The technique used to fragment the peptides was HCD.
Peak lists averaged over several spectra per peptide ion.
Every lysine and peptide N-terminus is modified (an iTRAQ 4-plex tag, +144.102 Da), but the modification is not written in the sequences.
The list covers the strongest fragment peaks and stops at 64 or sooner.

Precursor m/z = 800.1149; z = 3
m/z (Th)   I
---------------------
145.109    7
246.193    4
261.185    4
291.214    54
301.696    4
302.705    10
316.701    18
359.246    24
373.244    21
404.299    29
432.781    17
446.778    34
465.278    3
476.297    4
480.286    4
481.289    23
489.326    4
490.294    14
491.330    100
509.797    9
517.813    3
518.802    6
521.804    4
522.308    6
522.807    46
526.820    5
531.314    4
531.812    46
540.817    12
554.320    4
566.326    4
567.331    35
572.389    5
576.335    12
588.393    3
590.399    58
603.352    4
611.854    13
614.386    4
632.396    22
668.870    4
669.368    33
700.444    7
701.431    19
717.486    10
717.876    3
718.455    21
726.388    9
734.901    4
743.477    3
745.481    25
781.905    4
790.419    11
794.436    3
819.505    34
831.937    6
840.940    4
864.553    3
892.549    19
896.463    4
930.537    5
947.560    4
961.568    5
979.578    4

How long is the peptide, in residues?
Its length is 18 residues.

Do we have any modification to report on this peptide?
Negative.

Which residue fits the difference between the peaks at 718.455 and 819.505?
A residue mass of 101.048, that of threonine (T), matches the observed gap of 101.050.

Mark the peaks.
491.330 = y3, 590.399 = y4, 291.214 = y1, 531.812 = b7-18^2, 567.331 = b8-18^2, 446.778 = b5^2, 819.505 = y6, 669.368 = b10^2, 404.299 = y2, 745.481 = b4, 481.289 = b6-18^2, 632.396 = b3, 373.244 = b4^2, 718.455 = y5, 701.431 = y5-17, 892.549 = b5, 316.701 = b3^2, 490.294 = b6^2, 611.854 = b9^2, 576.335 = b8^2, 540.817 = b7^2, 790.419 = b12^2, 717.486 = a4, 726.388 = b11^2, 700.444 = y5-18, 145.109 = tag ion, 831.937 = b13-18^2, 961.568 = b6-18, 930.537 = y7-17, 572.389 = y4-18, 979.578 = b6, 614.386 = b3-18, 840.940 = b13^2, 947.560 = y7, 781.905 = b12-17^2, 896.463 = b14-17^2, 465.278 = y7-18^2, 717.876 = b11-17^2, 794.436 = prec-17^3, 864.553 = a5

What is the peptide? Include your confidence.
{"KSQIFSTAADNQTQVSIK": 0.99}

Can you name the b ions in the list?
b3, b4, b5, b6, b7, b8, b9, b10, b11, b12 and b13.

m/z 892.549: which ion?
m/z 892.549 represents b5, namely the first 5 residues (KSQIF), charge 1+.

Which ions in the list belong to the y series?
y1, y2, y3, y4, y5, y6 and y7.